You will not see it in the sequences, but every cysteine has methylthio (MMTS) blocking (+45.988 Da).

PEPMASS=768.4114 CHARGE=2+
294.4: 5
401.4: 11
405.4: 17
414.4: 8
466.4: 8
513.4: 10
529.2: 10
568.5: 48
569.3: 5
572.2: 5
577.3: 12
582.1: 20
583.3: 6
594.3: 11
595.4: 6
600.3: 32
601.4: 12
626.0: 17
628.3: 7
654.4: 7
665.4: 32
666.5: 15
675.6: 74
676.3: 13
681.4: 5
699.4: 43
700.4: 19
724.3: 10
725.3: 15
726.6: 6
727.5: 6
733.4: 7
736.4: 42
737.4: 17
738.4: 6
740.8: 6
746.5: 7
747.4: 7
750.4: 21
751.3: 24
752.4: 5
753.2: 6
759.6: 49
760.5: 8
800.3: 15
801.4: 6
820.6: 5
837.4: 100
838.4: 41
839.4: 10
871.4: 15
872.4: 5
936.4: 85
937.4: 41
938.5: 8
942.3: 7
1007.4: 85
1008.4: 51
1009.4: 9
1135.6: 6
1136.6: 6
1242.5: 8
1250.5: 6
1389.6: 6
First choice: ADVDKAVTAAQTAFK (highly likely, 90%)
Molecular formula: C67H110N18O23; Theoretical neutral mass: 1534.7991 Da; Bonds covered: 12 of 14; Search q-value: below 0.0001; Source protein: Aldehyde dehydrogenase domain-containing protein (BEMITA_LOCUS7729, A0A9P0ACI8); Residues whose order the peaks leave open: A1-D2, T12-A13
Annotated peaks: [(466.4, "y4"), (594.3, "y5"), (665.4, "y6"), (736.4, "y7"), (837.4, "y8"), (936.4, "y9"), (1007.4, "y10"), (1135.6, "y11"), (568.5, "y11^2"), (1250.5, "y12"), (626.0, "y12^2"), (675.6, "y13^2"), (529.2, "b5"), (600.3, "b6"), (699.4, "b7"), (800.3, "b8"), (871.4, "b9"), (942.3, "b10"), (1242.5, "b13"), (1389.6, "b14"), (582.1, "b6-H2O"), (681.4, "b7-H2O"), (572.2, "a6"), (577.3, "y5-NH3 or b12-H2O^2"), (759.6, "prec-H2O^2"), (595.4, "y5+i"), (601.4, "b6+i"), (666.5, "y6+i"), (700.4, "b7+i"), (737.4, "y7+i"), (801.4, "b8+i"), (838.4, "y8+i"), (872.4, "b9+i"), (937.4, "y9+i"), (1008.4, "y10+i")]

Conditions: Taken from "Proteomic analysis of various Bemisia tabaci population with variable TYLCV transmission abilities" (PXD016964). The sample was sourced from Bemisia tabaci. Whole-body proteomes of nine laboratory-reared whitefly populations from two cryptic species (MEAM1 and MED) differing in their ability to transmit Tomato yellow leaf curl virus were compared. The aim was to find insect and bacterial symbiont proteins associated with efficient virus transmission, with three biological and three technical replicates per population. The sample: material: whole adult insects; medium: cotton seedlings. Peptides were produced with trypsin as the protease. Data were collected on LTQ Orbitrap Velos. Expect fragment mass errors of up to 0.5 m/z.